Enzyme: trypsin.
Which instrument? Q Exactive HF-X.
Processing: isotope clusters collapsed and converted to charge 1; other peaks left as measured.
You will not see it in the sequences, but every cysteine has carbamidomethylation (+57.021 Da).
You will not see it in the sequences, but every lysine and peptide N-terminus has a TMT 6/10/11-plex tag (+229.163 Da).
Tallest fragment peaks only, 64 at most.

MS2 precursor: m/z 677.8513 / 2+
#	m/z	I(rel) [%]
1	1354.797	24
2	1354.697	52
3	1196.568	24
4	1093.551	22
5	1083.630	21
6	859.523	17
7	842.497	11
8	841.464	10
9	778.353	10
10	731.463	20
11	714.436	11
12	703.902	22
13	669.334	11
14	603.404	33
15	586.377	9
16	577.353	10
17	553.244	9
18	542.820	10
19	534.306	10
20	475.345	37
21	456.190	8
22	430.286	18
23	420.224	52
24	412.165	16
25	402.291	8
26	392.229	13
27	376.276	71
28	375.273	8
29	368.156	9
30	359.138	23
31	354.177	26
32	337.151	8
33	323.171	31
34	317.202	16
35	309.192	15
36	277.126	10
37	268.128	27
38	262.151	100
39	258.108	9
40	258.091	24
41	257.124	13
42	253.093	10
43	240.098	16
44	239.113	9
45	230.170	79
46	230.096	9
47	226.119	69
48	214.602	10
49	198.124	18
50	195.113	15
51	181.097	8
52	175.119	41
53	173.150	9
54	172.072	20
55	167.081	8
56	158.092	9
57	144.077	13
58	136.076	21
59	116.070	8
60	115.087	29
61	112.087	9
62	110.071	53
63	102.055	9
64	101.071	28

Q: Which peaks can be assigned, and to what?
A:
  175.119 y1
  262.151 y2
  778.353 y6
  317.202 b1
  430.286 b2
  577.353 b3
  841.464 b5
  1093.551 b7
  158.092 y1-NH3
  402.291 a2
  669.334 parent-NH3++
  1354.697 parent
  110.071 imm H
  112.087 imm R-NH3
  136.076 imm Y
  230.170 intact tag

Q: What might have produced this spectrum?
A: SLFTYHDSR - firm, 99%

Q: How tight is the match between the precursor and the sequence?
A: Taking 677.8513 as the calculated m/z, the error equals 0.0 ppm.